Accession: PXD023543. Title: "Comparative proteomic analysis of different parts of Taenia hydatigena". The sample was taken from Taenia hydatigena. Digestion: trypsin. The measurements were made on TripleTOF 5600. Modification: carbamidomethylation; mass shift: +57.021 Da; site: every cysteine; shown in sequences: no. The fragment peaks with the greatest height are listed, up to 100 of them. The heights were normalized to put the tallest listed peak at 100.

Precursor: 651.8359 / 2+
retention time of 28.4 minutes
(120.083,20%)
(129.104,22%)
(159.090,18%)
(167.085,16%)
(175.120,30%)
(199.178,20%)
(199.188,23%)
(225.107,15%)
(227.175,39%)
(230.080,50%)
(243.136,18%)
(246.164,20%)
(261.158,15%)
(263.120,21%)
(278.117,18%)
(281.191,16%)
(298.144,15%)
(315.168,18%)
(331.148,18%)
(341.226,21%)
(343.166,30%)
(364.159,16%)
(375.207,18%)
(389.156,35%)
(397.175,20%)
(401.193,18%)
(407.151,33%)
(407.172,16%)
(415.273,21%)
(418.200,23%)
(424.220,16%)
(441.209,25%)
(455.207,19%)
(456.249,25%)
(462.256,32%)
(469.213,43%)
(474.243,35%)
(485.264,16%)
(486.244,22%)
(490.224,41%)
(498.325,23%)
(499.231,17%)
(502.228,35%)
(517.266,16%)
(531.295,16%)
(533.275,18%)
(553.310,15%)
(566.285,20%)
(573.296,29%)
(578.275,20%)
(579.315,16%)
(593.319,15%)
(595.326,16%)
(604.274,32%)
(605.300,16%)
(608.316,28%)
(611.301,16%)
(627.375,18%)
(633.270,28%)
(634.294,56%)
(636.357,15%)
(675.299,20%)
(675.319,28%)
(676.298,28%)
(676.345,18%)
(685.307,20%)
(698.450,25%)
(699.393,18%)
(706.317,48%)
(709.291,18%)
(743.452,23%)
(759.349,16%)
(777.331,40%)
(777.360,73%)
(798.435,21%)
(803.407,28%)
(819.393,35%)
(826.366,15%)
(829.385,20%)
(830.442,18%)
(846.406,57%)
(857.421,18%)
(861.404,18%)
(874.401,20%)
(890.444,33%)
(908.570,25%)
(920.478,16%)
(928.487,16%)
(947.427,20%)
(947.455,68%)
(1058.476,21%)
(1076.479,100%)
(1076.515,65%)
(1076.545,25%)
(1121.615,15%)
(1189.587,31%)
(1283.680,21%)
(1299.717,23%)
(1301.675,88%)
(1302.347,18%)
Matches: {"LLEGLTWDEAR": "firm, 99%"}
Molecular formula: C58H91N15O19 | Calculated monoisotopic mass: 1301.6616 Da | Precursor mass error: -3.3 ppm | Precursor neutral mass: 1301.657 Da | Stretches of unproven order: E9-A10
Explained peaks: immonium W at 159.090; y1 at 175.120; a2 at 199.178; b2 at 227.175; y4 at 490.224; b6 at 627.375; y5 at 676.298; y6-H2O at 759.349; y6 at 777.360; y7 at 890.444; b8 at 928.487; y8 at 947.455; y9-H2O at 1058.476; y9 at 1076.515; y10 at 1189.587